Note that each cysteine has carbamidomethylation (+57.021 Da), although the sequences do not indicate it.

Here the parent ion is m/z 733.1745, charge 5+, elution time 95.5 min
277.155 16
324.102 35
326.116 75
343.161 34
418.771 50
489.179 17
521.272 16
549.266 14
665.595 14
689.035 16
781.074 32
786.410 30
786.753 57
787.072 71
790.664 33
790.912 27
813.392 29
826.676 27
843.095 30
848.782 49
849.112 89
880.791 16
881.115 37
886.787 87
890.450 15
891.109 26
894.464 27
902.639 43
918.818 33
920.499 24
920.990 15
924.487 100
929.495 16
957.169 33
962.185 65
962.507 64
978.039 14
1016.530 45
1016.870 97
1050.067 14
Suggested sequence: DNIGSQYLLNWCVQIAKGMNYLEDRRLVHR, probability 90%
Modified residues: only the fixed ones | Chemical formula: C160H253N49O46S2 | Monoisotopic mass: 3660.8406 Da | Error: -1.2 ppm | Cleavages seen: 10 of 29 | Source protein: Epidermal growth factor receptor (EGFR, P00533) | Precursor neutral mass: 3660.836 Da | Stretches of unproven order: D1-I3, G4-Q6, C12-V13, Q14-I15, A16-D24, R25-R30
Annotated peaks:
ion	m/z
b3+	343.161
y6++	418.771
y19+++	786.753
y20+++	848.782
y20+++ iso1	849.112
y21+++	886.787
y15-H2O++	920.499
y15-NH3++	920.990
y22+++	924.487
y15++	929.495
y23+++	962.185
y24+++	1016.530
y24+++ iso1	1016.870
y17++	1050.067

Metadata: This sample is of Homo sapiens origin. Sample conditions: material: cells; genotype: EGFR S1039A; extract: EGFR immunoprecipitate; method: AP-MS, Q Exactive. Proteolytic enzyme: trypsin. Fragment ions were generated by HCD.